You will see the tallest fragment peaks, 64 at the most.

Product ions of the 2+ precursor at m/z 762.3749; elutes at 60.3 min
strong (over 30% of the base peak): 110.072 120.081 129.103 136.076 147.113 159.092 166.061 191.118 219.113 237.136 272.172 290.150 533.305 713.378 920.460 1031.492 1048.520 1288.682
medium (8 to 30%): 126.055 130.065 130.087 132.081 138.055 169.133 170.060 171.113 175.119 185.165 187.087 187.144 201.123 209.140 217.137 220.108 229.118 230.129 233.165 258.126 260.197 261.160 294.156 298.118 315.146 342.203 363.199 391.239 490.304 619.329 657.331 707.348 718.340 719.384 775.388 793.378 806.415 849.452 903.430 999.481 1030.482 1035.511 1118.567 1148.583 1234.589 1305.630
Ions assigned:
* 175.119 = y1
* 363.199 = y3
* 533.305 = y5
* 719.384 = y6
* 806.415 = y7
* 920.460 = y8
* 1048.520 = y9
* 1234.589 = y10
* 1305.630 = y11
* 219.113 = b2
* 290.150 = b3
* 903.430 = y8-NH3
* 1031.492 = y9-NH3
* 191.118 = a2
* 171.113 = int GL
* 201.123 = int LS
* 230.129 = int AW-CO
* 258.126 = int AW
* 315.146 = int WQ
* 120.081 = immonium F
* 159.092 = immonium W
Match: AFAWQNSWGLSTR
Posterior probability: 99%
Next best: nothing close
PTMs: none
Elemental formula: C70H98N20O19
Mass error: +2.3 ppm
Share of listed intensity explained: 49%
Bond coverage: 9 of 12
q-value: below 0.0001
Measured neutral mass: 1522.735 Da
Likely co-fragmented peptide: VHGLEQEIEVMLK (2+, m/z 762.91): y1 147.113, b2 237.136, y2 260.197, b3 294.156, y3 391.239, y4 490.304, b9 1035.511, y11 1288.682

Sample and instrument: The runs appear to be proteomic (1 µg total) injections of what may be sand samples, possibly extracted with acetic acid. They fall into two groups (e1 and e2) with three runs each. The enzyme used for digestion was trypsin. Fragmentation | HCD.